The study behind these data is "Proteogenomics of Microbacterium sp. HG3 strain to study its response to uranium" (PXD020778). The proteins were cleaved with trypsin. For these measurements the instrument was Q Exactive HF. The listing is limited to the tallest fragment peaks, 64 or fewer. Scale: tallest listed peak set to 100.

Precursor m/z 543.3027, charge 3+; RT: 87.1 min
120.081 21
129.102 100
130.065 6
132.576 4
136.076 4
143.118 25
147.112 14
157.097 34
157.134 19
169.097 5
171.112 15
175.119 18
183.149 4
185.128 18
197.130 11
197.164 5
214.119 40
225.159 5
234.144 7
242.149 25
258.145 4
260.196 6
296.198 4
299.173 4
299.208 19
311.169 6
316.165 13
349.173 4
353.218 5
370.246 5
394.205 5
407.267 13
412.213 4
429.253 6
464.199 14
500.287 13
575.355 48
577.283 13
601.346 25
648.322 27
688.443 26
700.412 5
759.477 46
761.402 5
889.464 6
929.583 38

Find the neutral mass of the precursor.
1626.886 Da, which is the difference m/z − 1.00728 multiplied by 3.

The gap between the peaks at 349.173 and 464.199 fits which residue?
It works out to 115.026, which fits aspartate (D) (residue mass 115.027).

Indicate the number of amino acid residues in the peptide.
The peptide is 16 residues long.

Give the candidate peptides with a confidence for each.
LALAEQIGAIAIDDSK [near certain, 99%]

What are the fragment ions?
y1-H2O 129.102; y6 648.322; a2 157.134; b2 185.128; y1 147.112; y4 464.199; y5 577.283; y2 234.144; y9 889.464; y7 761.402; y3 349.173
Likely also present: GVGLALPAFIK (2+, m/z 543.34): b2 157.097; b3 214.119; y2 260.196; y3 407.267; y5 575.355; y6 688.443; y7 759.477; y9 929.583